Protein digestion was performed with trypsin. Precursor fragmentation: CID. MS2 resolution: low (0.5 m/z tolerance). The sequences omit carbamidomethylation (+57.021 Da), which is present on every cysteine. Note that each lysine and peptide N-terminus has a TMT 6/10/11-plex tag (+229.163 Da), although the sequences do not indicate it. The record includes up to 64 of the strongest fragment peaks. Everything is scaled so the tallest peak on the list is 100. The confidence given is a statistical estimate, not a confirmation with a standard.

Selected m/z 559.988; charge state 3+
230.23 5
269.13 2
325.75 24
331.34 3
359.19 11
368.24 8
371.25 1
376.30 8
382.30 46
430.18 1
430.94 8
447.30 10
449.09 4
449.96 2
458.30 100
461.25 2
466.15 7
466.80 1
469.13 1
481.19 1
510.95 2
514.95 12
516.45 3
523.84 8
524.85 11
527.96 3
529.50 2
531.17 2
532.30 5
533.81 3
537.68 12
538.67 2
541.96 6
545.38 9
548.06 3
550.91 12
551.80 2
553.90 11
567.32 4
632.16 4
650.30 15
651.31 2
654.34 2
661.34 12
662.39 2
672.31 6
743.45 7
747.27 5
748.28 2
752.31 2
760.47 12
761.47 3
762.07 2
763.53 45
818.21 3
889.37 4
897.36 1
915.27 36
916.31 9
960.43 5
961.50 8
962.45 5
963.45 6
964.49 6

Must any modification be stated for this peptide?
None.

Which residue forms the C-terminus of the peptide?
Arginine (R)

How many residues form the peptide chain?
14 residues long.

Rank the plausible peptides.
* HAVLLPADSPSVSR (0.99)

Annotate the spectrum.
458.30 y9++ | 382.30 b5++ | 763.53 b5 | 915.27 y9 | 325.75 b4++ | 650.30 b4 or b11-H2O++ | 514.95 y10++ or b8-H2O++ | 545.38 y5 | 916.31 y9 isotope | 430.94 b6++ | 523.84 b8++ | 747.27 y7 | 567.32 b9++ | 748.28 y7 isotope

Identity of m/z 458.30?
m/z 458.30 is identified as y9++, representing the last 9 residues (PADSPSVSR), charge 2+.

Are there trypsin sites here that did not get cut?
It has none.